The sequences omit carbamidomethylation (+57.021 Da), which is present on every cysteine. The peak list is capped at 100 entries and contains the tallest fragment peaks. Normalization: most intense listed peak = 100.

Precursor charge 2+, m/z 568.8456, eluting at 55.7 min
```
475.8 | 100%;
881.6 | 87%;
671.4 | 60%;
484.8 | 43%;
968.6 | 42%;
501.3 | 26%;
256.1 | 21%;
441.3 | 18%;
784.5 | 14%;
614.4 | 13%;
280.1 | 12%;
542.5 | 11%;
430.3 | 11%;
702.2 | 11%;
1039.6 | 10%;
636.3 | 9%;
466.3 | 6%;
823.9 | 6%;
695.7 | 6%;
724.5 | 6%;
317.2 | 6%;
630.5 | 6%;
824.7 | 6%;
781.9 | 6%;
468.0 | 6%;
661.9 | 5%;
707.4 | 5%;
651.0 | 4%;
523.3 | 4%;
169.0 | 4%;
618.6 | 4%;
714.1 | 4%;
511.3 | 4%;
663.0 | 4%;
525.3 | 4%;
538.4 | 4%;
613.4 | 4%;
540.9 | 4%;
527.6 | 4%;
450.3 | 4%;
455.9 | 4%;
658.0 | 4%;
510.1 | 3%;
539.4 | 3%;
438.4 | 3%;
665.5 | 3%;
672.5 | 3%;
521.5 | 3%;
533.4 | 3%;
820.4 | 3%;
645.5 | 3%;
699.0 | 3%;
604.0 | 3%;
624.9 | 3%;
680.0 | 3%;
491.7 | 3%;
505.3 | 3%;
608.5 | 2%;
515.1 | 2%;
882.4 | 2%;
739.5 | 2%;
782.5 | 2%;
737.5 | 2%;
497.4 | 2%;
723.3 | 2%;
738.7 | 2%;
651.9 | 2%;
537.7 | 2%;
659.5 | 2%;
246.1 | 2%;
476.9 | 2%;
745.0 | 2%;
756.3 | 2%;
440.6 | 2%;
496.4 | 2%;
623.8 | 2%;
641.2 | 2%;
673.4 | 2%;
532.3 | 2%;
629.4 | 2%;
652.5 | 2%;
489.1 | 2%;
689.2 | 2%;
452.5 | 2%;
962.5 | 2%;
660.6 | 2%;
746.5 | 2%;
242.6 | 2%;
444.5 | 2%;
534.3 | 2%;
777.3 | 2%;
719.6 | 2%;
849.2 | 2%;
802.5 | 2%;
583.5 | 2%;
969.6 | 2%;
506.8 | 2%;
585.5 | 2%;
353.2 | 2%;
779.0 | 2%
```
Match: PASPLGLALAAR (confident, 99%)
Chemical formula: C51H89N15O14 | Theoretical neutral mass: 1135.6713 Da | Error: +4.7 ppm | Share of listed intensity explained: 67% | Backbone bonds with an ion: 10 of 11 | Neutral mass: 1135.677 Da | Termini: one end was not made by the enzyme
Identified fragments:
  246.1 y2
  256.1 b3
  317.2 y3
  430.3 y4
  438.4 a5
  441.3 y9++
  466.3 b5
  475.8 y10-H2O++
  484.8 y10++
  501.3 y5
  505.3 b6-H2O
  523.3 b6
  614.4 y6
  636.3 b7
  671.4 y7
  672.5 y7 isotope
  707.4 b8
  784.5 y8
  820.4 b9
  881.6 y9
  882.4 y9 isotope
  968.6 y10
  969.6 y10 isotope
  1039.6 y11

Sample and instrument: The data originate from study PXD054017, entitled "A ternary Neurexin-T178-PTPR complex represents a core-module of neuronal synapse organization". Species listed for the study: Mus musculus and Rattus norvegicus. Proteins were subjected to digestion with trypsin. The method of fragmentation was CID. Fragment tolerance: 0.5 m/z.